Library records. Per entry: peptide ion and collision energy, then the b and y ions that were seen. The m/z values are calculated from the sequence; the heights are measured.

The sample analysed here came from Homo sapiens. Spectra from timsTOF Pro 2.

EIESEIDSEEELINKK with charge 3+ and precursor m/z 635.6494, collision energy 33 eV
389.2507[660] (y3)
437.2556[665] (y7²⁺)
459.2086[650] (b4)
602.8064[680] (y10²⁺)
659.3484[1000] (y11²⁺)
701.3352[477] (b6)
744.4614[523] (y6)
767.3857[660] (y13²⁺)
816.3622[837] (b7)
831.9070[736] (y14²⁺)
873.5040[340] (y7)
888.4491[822] (y15²⁺)
1002.5466[746] (y8)
1089.5786[655] (y9)
1161.4794[56] (b10)
1204.6056[51] (y10)

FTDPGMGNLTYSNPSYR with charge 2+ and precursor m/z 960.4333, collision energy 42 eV
636.3100[289] (y5)
649.2650[1000] (b6)
723.3420[971] (y6)
886.4053[846] (y7)
987.4531[923] (y8)
1284.5565[827] (b12)
1556.7162[558] (y14)

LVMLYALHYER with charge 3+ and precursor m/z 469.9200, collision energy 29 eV
302.6455[638] (y4²⁺)
344.2002[612] (b3)
359.1876[910] (y5²⁺)
394.7061[491] (y6²⁺)
457.2843[362] (b4)
467.2249[535] (y3)
476.2378[996] (y7²⁺)
532.7798[517] (y8²⁺)
598.3000[703] (y9²⁺)
604.2838[655] (y4)
647.8343[832] (y10²⁺)
717.3679[1000] (y5)
788.4050[970] (y6)
951.4683[957] (y7)
1064.5524[379] (y8)

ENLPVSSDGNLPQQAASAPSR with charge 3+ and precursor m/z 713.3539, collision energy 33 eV
357.1768[662] (b3)
359.2037[304] (y3)
430.2408[283] (y4)
506.7621[809] (y10²⁺)
517.2729[1000] (y5)
553.2980[283] (b5)
588.3100[645] (y6)
659.3471[724] (y7)
787.4057[471] (y8)
842.3890[34] (b8)
891.4424[355] (y18²⁺)
899.4105[461] (b9)
1012.5170[789] (y10)
1013.4534[379] (b10)
1126.5375[427] (b11)
1239.6440[276] (y12)

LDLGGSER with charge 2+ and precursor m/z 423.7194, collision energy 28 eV
229.1183[109] (b2)
304.1616[101] (y2)
342.2024[62] (b3)
456.2453[75] (b5)
505.2365[797] (y5)
543.2773[24] (b6)
618.3206[952] (y6)
672.3199[84] (b7)
733.3475[1000] (y7)

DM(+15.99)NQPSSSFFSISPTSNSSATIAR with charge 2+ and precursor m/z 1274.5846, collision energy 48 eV
460.2878[1000] (y4)
602.2239[872] (b5)
618.3569[976] (y6)
776.2880[591] (b7)
819.4319[951] (y8)
863.3199[183] (b8)
1104.5643[756] (y11)
1191.5964[537] (y12)
1357.5729[567] (b12)
1391.7125[683] (y14)
1538.7809[567] (y15)

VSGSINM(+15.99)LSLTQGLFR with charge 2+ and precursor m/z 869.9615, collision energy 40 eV
492.2929[1000] (y4)
558.2882[541] (b6)
620.3515[459] (y5)
721.3992[541] (y6)
834.4832[628] (y7)
905.4397[337] (b9)
921.5153[756] (y8)
1018.5237[395] (b10)
1034.5994[704] (y9)
1295.6776[477] (y11)

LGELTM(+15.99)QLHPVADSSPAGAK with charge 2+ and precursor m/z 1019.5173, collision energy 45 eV
443.2613[516] (y5)
530.2933[826] (y6)
617.3253[913] (y7)
732.3522[652] (y8)
789.3811[640] (b7)
803.3893[981] (y9)
902.4578[1000] (y10)
999.5106[609] (y11)
1039.5240[441] (b9)
1136.5695[236] (y12)
1136.5769[280] (b10)
1306.6824[168] (b12)

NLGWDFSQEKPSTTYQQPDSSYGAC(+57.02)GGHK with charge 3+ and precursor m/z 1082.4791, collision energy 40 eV
471.2350[1000] (b4)
618.2591[817] (y12²⁺)
629.2824[604] (y6)
1005.9633[962] (b17²⁺)
1077.4636[723] (b9)
1084.9869[629] (y20²⁺)
1235.5110[472] (y12)